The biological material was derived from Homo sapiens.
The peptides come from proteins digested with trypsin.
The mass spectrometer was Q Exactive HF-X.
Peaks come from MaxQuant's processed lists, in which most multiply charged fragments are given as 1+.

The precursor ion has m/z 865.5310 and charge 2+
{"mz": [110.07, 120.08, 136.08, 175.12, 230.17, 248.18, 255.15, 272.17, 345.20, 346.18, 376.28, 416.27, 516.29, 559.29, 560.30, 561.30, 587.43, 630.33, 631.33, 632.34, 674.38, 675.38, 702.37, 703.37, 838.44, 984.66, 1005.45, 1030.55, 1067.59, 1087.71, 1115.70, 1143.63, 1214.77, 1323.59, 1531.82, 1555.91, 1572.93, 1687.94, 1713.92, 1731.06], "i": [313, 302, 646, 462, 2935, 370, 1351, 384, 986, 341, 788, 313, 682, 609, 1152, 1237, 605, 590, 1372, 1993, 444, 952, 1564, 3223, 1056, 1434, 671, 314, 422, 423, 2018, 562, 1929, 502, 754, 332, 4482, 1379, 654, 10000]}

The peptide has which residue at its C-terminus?
Arginine, i.e. R.

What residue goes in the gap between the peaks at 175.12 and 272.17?
The separation is 97.05, consistent with proline (P) at residue mass 97.05.

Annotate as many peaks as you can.
* 175.12 = y1 +R
* 272.17 = y2 +P
* 516.29 = y4 +PF
* 1030.55 = y9
* 1143.63 = y10 +L
* 587.43 = b1 +(tmt)-K(tmt)
* 984.66 = b5
* 1115.70 = b6 +M
* 1214.77 = b7 +V
* 255.15 = y2-NH3
* 1087.71 = a6
* 120.08 = imm. F
* 230.17 = whole tag

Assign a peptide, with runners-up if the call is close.
(tmt)-K(tmt)LAVNMVPFPR (secure)

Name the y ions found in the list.
y1, y2, y4, y9 and y10.

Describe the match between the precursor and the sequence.
The deviation from the calculated m/z of 865.5312 is -0.2 ppm.

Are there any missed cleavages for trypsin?
Cleavage did not occur after K1; the total is 1.